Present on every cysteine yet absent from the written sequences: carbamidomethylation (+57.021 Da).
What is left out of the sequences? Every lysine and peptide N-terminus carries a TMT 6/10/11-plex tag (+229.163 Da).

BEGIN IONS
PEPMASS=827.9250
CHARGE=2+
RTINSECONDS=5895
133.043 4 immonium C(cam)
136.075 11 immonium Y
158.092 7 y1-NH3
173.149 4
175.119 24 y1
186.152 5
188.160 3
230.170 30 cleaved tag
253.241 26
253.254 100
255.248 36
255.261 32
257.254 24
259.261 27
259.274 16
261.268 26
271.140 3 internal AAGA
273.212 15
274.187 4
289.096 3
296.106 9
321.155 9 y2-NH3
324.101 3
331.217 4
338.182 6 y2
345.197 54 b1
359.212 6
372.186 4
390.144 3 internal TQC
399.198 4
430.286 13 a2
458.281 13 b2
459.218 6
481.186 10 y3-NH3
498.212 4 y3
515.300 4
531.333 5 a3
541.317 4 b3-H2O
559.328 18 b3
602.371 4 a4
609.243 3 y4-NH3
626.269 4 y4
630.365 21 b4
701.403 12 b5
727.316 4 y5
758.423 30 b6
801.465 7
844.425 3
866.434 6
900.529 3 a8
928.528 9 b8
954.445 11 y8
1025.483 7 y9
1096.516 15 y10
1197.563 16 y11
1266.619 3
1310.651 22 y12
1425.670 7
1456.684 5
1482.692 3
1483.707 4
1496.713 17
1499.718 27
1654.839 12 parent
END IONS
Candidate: DLTAAGAVTQCYR
Confidence: very high, 99%
Elemental formula: C67[13C]4H116N19[15N]O23S | Theoretical neutral mass: 1653.8347 Da | Precursor error: +0.4 ppm | Matched intensity: 47% | Bonds covered: 11 of 12 | Source protein: 60S ribosomal protein L18a (MGAL_10B061238, A0A8B6F3Z0) | Species: Mytilus galloprovincialis | Neutral mass: 1653.835 Da

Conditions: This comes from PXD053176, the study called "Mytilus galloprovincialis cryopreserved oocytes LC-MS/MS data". Sample origin: Mytilus galloprovincialis. Cleaved with trypsin. MS used: LTQ Orbitrap Elite.